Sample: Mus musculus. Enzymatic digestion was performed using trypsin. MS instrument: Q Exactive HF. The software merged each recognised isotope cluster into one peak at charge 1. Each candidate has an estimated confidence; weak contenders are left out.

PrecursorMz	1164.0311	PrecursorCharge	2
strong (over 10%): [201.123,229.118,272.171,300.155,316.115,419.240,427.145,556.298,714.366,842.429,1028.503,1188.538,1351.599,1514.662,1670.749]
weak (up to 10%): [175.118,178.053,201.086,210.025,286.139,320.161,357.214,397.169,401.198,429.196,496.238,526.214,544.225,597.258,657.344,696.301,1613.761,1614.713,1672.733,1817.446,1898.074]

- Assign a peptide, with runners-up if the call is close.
  - VEAEDLGVYYCWQGTHFPGR | 98%

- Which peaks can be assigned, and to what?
  175.118,y1+
201.086,EA internal
201.123,a2+
229.118,b2+
286.139,DLG internal
300.155,b3+
316.115,AED internal
320.161,GVY internal
429.196,b4+
526.214,b5-H2O+
544.225,b5+
714.366,y6+
1188.538,y10+
1351.599,y11+
1514.662,y12+
1670.749,y14+

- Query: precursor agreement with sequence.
  The error is 0.0 ppm, given a calculated m/z of 1164.0311.

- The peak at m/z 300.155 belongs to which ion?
  The ion observed at m/z 300.155 is b3+. It represents the first 3 residues (VEA), charge 1+.

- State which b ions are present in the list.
  b2, b3, b4 and b5.